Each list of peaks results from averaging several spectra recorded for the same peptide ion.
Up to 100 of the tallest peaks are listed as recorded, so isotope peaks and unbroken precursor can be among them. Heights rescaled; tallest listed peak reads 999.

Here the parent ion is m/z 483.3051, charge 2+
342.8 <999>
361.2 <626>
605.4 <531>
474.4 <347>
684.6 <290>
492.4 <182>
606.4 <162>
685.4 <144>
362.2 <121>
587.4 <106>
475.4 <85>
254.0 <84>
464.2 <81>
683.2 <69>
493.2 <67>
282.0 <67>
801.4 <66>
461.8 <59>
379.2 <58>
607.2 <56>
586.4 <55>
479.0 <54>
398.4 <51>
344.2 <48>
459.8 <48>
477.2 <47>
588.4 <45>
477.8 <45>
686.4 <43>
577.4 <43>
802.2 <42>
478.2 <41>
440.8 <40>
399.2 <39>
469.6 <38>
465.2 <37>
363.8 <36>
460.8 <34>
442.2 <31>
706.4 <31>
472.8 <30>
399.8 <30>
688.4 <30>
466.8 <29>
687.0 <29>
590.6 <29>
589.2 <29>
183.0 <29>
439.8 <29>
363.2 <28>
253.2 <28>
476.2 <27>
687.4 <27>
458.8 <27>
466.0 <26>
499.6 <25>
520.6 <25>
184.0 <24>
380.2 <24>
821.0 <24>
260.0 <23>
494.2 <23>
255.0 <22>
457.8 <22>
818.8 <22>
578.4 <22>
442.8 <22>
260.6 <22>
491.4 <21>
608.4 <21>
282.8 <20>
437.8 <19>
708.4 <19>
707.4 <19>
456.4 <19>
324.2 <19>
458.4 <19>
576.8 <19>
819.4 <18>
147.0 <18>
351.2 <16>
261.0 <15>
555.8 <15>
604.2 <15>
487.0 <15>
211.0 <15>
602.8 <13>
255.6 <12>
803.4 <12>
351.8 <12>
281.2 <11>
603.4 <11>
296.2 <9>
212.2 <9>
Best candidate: Q[Gln->pyro-Glu]GIPIITIK
Probability correct: 99%
Runners-up: none found
Modifications: cyclisation to pyroglutamate on Q1; Elemental formula: C46H80N10O12
Peaks accounted for: a(3) = 254.0; y(6)^2+ = 342.8; y(3) = 361.2; b(4) = 379.2; b(5) = 492.4; b(5) 13C = 493.2; y(5) = 587.4; b(6) = 605.4; b(6) 13C = 606.4; y(6) = 684.6; y(6) 13C = 685.4; b(7)-H2O = 688.4; b(7) = 706.4

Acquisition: The material is from Danio rerio. Fragmentation mode: CID. Fragments were measured at unit resolution, so match them within 0.5 m/z.